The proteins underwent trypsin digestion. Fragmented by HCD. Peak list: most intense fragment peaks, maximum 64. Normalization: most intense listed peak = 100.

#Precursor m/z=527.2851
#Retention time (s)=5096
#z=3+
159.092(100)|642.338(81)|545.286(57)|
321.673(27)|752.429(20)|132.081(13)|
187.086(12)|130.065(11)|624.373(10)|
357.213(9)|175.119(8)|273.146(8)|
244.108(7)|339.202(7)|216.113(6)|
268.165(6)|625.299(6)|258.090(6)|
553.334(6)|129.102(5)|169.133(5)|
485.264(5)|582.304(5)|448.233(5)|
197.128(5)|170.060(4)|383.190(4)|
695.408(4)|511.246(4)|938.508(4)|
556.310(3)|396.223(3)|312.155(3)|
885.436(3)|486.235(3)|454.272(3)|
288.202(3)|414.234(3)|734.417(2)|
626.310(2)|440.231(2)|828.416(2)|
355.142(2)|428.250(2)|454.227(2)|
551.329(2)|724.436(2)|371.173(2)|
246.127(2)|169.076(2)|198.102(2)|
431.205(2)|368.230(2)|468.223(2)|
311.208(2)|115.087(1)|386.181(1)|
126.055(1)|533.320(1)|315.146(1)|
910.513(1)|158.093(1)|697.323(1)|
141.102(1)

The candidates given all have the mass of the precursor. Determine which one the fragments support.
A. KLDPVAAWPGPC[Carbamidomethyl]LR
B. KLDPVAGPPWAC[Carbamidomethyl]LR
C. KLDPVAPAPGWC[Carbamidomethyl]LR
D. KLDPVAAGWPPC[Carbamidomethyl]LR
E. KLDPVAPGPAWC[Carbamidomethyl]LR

KLDPVAAGWPPC[Carbamidomethyl]LR, choice D.

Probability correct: 0.99
Fragment matches: 158.093 (y1-NH3), 159.092 (immonium W), 169.133 (internal PV-CO), 175.119 (y1), 197.128 (internal PV), 216.113 (internal GW-CO), 244.108 (internal GW), 258.090 (internal PC[Carbamidomethyl]), 268.165 (b5-H2O(2+)), 273.146 (y4(2+)), 288.202 (y2), 312.155 (internal DPV), 315.146 (internal AGW), 321.673 (y5(2+)), 339.202 (b3-H2O), 355.142 (internal PPC[Carbamidomethyl]), 357.213 (b3), 371.173 (internal PC[Carbamidomethyl]L), 383.190 (internal DPVA), 386.181 (internal AAGW), 396.223 (internal PVAAG), 431.205 (y3-NH3), 448.233 (y3), 468.223 (internal PPC[Carbamidomethyl]L), 545.286 (y4), 553.334 (b5), 582.304 (internal PVAAGW), 624.373 (b6), 642.338 (y5), 695.408 (b7), 724.436 (a8), 734.417 (b8-H2O), 752.429 (b8), 828.416 (y6), 885.436 (y7), 910.513 (a9), 938.508 (b9)